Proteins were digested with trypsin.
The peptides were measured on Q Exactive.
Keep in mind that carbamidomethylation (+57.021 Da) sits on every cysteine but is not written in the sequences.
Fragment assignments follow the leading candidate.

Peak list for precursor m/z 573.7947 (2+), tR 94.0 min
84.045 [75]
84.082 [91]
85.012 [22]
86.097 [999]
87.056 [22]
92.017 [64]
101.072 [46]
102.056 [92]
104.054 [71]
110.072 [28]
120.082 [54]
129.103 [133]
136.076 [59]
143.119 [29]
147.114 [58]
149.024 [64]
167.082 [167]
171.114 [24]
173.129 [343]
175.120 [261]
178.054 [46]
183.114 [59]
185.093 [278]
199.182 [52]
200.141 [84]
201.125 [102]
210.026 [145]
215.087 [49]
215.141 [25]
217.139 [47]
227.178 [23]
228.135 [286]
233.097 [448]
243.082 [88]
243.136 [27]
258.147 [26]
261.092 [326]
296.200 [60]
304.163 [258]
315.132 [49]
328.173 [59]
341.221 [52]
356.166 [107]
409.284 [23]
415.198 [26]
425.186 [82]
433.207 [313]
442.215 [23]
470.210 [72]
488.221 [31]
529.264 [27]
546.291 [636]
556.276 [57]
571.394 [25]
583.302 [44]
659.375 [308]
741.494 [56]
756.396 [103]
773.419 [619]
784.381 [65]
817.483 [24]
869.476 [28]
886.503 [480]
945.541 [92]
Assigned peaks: 175.12 y1 +R | 304.16 y2 +E | 433.21 y3 +E | 546.29 y4 +L | 659.38 y5 +I | 773.42 y6 +N | 886.50 y7 +L | 261.09 b2 +EM | 488.22 b4 +LN | 415.20 y3-H2O | 529.26 y4-NH3 | 756.40 y6-NH3 | 869.48 y7-NH3 | 243.08 b2-H2O | 356.17 b3-H2O | 470.21 b4-H2O | 102.06 a1 | 233.10 a2 | 199.18 int. IL-CO | 200.14 int. LN-CO | 215.14 int. LE-CO | 227.18 int. IL | 228.14 int. LN | 243.14 int. LE | 341.22 int. LNI | 84.05 immonium E-H2O | 86.10 immonium L/I | 87.06 immonium N | 104.05 immonium M
Peptide candidates: {"EMLNILEER": "99%"}
Mods: none | Molecular formula: C48H83N13O17S | Calculated monoisotopic mass: 1145.5751 Da | Share of listed intensity explained: 70% | Bonds covered: 7 of 8 | Residues whose order the peaks leave open: E1-M2